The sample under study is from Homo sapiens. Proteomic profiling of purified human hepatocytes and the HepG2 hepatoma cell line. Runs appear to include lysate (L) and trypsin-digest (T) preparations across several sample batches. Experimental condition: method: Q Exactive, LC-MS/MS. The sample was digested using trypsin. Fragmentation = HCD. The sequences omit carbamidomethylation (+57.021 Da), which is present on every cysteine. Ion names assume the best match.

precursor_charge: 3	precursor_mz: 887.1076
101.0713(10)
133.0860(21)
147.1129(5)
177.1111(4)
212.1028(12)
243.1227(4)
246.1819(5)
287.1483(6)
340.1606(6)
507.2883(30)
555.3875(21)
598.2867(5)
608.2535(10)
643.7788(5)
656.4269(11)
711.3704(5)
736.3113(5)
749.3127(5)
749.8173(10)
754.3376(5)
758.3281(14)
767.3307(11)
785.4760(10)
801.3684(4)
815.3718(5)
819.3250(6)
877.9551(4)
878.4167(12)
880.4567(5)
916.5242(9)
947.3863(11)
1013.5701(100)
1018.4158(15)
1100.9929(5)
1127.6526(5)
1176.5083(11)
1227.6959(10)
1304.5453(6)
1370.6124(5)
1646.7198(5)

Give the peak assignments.
y1 +K	147.1129
y2 +V	246.1819
y5 +PLV	555.3875
y6 +T	656.4269
y7 +E	785.4760
y8 +M	916.5242
y9 +P	1013.5701
y9++	507.2883
y11 +TL	1227.6959
b7	819.3250
b9 +GA	947.3863
b10 +A	1018.4158
b12 +GT	1176.5083
b14 +GA	1304.5453
b16++ +QT	767.3307
b17 +L	1646.7198
b13-H2O++	608.2535
b14-H2O++	643.7788
b16-H2O++	758.3281
b17-NH3++	815.3718
immonium Q	101.0713

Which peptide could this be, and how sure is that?
MDERGTEGAAGTGAQTLPMETPLVVK [99%]

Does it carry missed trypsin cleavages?
Yes: after R4 (1 in all).